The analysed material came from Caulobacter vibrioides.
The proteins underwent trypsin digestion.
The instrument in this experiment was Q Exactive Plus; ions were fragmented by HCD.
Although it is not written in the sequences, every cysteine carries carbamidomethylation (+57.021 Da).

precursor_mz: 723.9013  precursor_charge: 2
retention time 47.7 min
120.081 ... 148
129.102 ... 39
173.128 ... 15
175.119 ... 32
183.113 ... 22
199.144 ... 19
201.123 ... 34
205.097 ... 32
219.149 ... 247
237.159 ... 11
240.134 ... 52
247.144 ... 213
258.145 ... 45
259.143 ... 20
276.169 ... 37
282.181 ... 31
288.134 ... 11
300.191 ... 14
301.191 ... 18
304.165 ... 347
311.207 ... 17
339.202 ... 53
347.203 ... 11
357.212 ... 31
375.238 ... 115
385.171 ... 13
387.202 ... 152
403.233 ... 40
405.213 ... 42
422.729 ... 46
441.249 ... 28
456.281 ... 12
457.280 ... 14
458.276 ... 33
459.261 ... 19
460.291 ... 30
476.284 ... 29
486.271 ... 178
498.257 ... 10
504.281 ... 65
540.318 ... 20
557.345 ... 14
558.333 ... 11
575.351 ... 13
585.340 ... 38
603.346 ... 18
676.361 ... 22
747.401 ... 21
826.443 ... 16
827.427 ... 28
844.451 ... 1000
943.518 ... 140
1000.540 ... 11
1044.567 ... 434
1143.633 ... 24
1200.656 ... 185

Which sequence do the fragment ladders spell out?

From precursor m/z 723.9013 and charge 2+, the neutral mass comes to 1445.788 Da.

Beginning at water plus a proton (19.018), read the y ions from the C-terminus:
y1 175.119: +156.101 = R
y2 276.169: +101.050 = T
y3 347.203: +71.034 = A
y4 460.291: +113.088 = L/I
y6 676.361: +216.070 = maybe D + T, or E + S; order not shown
y7 747.401: +71.040 = A
y8 844.451: +97.050 = P
y9 943.518: +99.067 = V
y10 1044.567: +101.049 = T
y11 1143.633: +99.066 = V
y12 1200.656: +57.023 = G
What remains between the final y ion and the whole peptide (MH+)? 246.14 = maybe F + V; order not shown

b ladder (N-terminus first), start = proton (1.007):
b2 247.144: +246.137 = maybe F + V; order not shown
b3 304.165: +57.021 = G
b4 403.233: +99.068 = V
b5 504.281: +101.048 = T
b6 603.346: +99.065 = V

Combined: [246.137]GVTVPA[216.070]LATR. These steps give only the mass of each gap. Leu and Ile weigh the same, so both are written L.

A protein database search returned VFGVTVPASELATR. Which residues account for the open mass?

Gap 246.137 -> VF (246.137)
Gap 216.070 -> SE (216.075)
Peptide mass: 1445.788 Da (calculated).

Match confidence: 0.99
Fragment matches: 120.081 imm. F, 173.128 int. VT-CO, 175.119 y1+, 183.113 int. VT-H2O, 201.123 int. VT, 205.097 int. FG, 219.149 a2+, 240.134 int. GVT-H2O, 247.144 b2+, 258.145 int. GVT, 276.169 y2+, 282.181 int. VTV-H2O, 300.191 int. VTV, 304.165 b3+, 347.203 y3+, 357.212 int. GVTV, 375.238 a4+, 385.171 int. PASE, 403.233 b4+, 405.213 int. FGVT, 422.729 y8++, 460.291 y4+, 476.284 a5+, 486.271 b5-H2O+, 498.257 int. PASEL, 504.281 b5+, 575.351 a6+, 585.340 b6-H2O+, 603.346 b6+, 676.361 y6+, 747.401 y7+, 826.443 y8-H2O+, 827.427 y8-NH3+, 844.451 y8+, 943.518 y9+, 1044.567 y10+, 1143.633 y11+, 1200.656 y12+